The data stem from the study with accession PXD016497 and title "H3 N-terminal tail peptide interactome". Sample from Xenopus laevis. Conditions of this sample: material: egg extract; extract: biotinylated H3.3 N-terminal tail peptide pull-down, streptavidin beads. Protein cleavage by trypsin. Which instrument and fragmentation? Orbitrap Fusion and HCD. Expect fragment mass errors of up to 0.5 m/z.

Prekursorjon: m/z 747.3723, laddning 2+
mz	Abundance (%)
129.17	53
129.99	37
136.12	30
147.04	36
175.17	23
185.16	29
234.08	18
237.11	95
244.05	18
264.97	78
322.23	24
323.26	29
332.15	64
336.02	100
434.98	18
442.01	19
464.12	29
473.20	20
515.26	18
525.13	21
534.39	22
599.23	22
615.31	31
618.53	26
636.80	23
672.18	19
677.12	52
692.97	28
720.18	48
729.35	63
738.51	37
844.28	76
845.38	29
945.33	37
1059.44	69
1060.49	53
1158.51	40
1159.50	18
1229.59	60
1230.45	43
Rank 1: TYAVNTPERWEK
Probability correct: 0.99
Mods: none; Molecular formula: C67H100N18O21; Theoretical neutral mass: 1492.7310 Da; Matched intensity: 58%; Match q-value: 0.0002; From protein: DnaJ homolog subfamily C member 2 (dnajc2.S, A0A974HRH8); Precursor neutral mass: 1492.730 Da; Order not shown by the fragments: T1-Y2, P7-E11
Fragment ions:
* 336.02 = b3
* 237.11 = a2
* 264.97 = b2
* 844.28 = y6
* 1059.44 = y8
* 1229.59 = y10
* 1060.49 = y8 isotope
* 1230.45 = y10 isotope
* 1158.51 = y9
* 945.33 = y7
* 738.51 = p-H2O++
* 147.04 = y1
* 615.31 = y10++
* 136.12 = imm. Y
* 845.38 = y6 isotope
* 464.12 = y7-H2O++
* 473.20 = y7++
* 434.98 = b4
* 1159.50 = y9 isotope